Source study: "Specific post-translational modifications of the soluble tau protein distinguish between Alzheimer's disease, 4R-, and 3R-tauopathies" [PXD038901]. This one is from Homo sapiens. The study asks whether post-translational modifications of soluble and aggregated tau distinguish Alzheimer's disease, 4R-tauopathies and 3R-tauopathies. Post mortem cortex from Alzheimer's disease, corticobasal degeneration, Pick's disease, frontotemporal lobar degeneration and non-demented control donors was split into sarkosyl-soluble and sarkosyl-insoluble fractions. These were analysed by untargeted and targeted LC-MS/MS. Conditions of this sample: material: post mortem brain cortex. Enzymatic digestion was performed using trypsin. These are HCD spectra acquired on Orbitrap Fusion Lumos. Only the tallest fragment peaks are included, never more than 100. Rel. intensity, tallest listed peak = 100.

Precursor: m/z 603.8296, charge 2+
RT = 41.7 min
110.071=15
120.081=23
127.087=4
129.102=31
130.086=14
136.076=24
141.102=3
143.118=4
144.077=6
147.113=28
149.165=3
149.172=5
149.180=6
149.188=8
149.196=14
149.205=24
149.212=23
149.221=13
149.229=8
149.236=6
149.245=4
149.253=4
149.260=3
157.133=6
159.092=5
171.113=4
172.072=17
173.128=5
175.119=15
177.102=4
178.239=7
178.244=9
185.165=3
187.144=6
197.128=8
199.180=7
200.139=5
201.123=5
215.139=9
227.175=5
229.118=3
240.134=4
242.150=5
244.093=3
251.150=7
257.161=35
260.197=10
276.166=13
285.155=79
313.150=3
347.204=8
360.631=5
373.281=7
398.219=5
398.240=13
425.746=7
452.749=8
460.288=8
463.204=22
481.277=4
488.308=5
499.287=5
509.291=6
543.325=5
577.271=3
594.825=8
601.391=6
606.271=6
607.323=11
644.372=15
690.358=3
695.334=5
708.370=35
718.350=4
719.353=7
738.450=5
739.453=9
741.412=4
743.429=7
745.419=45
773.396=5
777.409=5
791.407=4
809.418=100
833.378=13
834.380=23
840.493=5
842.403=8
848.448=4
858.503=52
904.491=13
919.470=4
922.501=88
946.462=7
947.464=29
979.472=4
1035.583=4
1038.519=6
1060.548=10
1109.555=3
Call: [+43.0058]-GAILTTM[+15.9949]LATR (85%)
Mods: carbamylation on the N-terminus and oxidation on M7 | Calculated mass: 1205.6438 Da | Precursor error: +0.7 ppm | Explained intensity: 49% | Bonds covered: 9 of 10 | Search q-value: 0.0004 | Order taken from the database: G1-A2
Peak identities: 144.077 a(2) | 172.072 b(2) | 175.119 y(1) | 257.161 a(3) | 276.166 y(2) | 285.155 b(3) | 347.204 y(3) | 398.240 b(4) | 452.749 y(8)-H2O 2+ | 460.288 y(4) | 481.277 b(5)-H2O | 499.287 b(5) | 509.291 y(9)-H2O 2+ | 543.325 y(5)-CH4SO | 594.825 precursor-H2O 2+ | 607.323 y(5) | 644.372 y(6)-CH4SO | 690.358 y(6)-H2O | 708.370 y(6) | 745.419 y(7)-CH4SO | 791.407 y(7)-H2O | 809.418 y(7) | 858.503 y(8)-CH4SO | 904.491 y(8)-H2O | 922.501 y(8) | 1035.583 y(9)